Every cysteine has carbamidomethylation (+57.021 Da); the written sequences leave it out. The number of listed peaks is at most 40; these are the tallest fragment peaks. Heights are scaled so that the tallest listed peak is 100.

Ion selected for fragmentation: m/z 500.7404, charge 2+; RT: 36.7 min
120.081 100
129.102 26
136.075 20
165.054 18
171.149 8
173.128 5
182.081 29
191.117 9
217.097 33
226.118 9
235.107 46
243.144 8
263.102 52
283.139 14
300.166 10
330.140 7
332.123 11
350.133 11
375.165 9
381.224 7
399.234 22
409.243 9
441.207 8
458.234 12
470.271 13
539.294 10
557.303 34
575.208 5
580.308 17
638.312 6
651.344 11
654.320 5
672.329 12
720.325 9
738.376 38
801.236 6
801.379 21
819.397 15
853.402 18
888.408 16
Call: FDSAGNKVY 0.99
Modifications: none
Molecular formula: C45H65N11O15
Error: +0.1 ppm
Share of listed intensity explained: 61%
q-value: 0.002
Source protein: Secreted aspartic protease 5 (SAP5, P43094)
Protein positions: 320-328
Species: Candida albicans
Stretches of unproven order: G5-N6
Explained peaks:
- F immonium, 120.081
- Y immonium, 136.075
- y(1), 182.081
- a(2), 235.107
- int(NK), 243.144
- b(2), 263.102
- int(GNK), 300.166
- int(SAGN), 330.140
- b(3)-H2O, 332.123
- b(3), 350.133
- int(GNKV), 399.234
- y(3), 409.243
- b(6)-NH3, 575.208
- y(5), 580.308
- y(6), 651.344
- b(7), 720.325
- y(7), 738.376
- b(8), 819.397
- y(8), 853.402

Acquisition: Species: Candida albicans. Proteins were proteolysed with trypsin. Instrument = Q Exactive HF.